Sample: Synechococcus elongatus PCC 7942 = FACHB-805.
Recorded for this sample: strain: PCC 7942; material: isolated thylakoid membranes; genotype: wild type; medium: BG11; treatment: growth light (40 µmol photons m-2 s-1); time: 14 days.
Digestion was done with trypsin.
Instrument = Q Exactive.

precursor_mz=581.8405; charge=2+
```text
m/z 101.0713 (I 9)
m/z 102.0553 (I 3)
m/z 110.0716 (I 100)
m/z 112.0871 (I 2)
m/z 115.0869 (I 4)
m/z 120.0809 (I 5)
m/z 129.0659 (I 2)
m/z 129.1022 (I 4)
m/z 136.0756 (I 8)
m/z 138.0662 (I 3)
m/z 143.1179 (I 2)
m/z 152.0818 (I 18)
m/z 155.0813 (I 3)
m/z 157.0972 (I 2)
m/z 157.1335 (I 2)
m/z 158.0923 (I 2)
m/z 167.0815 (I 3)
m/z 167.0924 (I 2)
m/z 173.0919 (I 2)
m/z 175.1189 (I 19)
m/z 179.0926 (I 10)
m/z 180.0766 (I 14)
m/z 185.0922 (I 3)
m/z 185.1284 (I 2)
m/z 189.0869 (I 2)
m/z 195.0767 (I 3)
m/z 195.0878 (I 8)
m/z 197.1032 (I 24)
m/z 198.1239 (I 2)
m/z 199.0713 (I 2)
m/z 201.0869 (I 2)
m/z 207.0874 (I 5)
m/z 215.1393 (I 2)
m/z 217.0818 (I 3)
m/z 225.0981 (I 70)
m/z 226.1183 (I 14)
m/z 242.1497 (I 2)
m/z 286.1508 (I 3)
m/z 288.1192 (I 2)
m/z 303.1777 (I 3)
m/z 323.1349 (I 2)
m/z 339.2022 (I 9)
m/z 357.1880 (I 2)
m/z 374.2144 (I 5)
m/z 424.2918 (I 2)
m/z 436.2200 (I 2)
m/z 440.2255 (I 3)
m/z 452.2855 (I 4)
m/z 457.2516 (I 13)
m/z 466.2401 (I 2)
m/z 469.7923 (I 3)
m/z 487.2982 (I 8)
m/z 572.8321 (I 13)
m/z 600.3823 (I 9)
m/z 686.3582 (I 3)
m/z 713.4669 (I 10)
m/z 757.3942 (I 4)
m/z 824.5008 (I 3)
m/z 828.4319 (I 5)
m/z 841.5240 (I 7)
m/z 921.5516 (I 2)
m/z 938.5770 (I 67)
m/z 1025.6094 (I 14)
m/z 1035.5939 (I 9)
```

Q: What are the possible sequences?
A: HSPQLLLAQR
Posterior probability: 99%

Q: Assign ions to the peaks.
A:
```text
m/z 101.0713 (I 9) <Imm-Q>
m/z 102.0553 (I 3) <?>
m/z 110.0716 (I 100) <Imm-H>
m/z 112.0871 (I 2) <Imm-R-17>
m/z 115.0869 (I 4) <?>
m/z 120.0809 (I 5) <?>
m/z 129.0659 (I 2) <?>
m/z 129.1022 (I 4) <?>
m/z 136.0756 (I 8) <?>
m/z 138.0662 (I 3) <?>
m/z 143.1179 (I 2) <?>
m/z 152.0818 (I 18) <?>
m/z 155.0813 (I 3) <?>
m/z 157.0972 (I 2) <internal-SP-28>
m/z 157.1335 (I 2) <internal-LA-28>
m/z 158.0923 (I 2) <y1-17>
m/z 167.0815 (I 3) <internal-SP-18>
m/z 167.0924 (I 2) <?>
m/z 173.0919 (I 2) <?>
m/z 175.1189 (I 19) <y1>
m/z 179.0926 (I 10) <?>
m/z 180.0766 (I 14) <?>
m/z 185.0922 (I 3) <internal-SP>
m/z 185.1284 (I 2) <internal-LA>
m/z 189.0869 (I 2) <?>
m/z 195.0767 (I 3) <?>
m/z 195.0878 (I 8) <?>
m/z 197.1032 (I 24) <a2>
m/z 198.1239 (I 2) <internal-PQ-28>
m/z 199.0713 (I 2) <?>
m/z 201.0869 (I 2) <?>
m/z 207.0874 (I 5) <b2-18>
m/z 215.1393 (I 2) <?>
m/z 217.0818 (I 3) <?>
m/z 225.0981 (I 70) <b2>
m/z 226.1183 (I 14) <internal-PQ>
m/z 242.1497 (I 2) <internal-QL>
m/z 286.1508 (I 3) <y2-17>
m/z 288.1192 (I 2) <?>
m/z 303.1777 (I 3) <y2>
m/z 323.1349 (I 2) <?>
m/z 339.2022 (I 9) <internal-PQL>
m/z 357.1880 (I 2) <y3-17>
m/z 374.2144 (I 5) <y3>
m/z 424.2918 (I 2) <?>
m/z 436.2200 (I 2) <?>
m/z 440.2255 (I 3) <?>
m/z 452.2855 (I 4) <internal-PQLL>
m/z 457.2516 (I 13) <?>
m/z 466.2401 (I 2) <?>
m/z 469.7923 (I 3) <y8^2>
m/z 487.2982 (I 8) <y4>
m/z 572.8321 (I 13) <precursor-18^2>
m/z 600.3823 (I 9) <y5>
m/z 686.3582 (I 3) <?>
m/z 713.4669 (I 10) <y6>
m/z 757.3942 (I 4) <?>
m/z 824.5008 (I 3) <y7-17>
m/z 828.4319 (I 5) <?>
m/z 841.5240 (I 7) <y7>
m/z 921.5516 (I 2) <y8-17>
m/z 938.5770 (I 67) <y8>
m/z 1025.6094 (I 14) <y9>
m/z 1035.5939 (I 9) <?>
```

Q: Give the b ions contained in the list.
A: b2.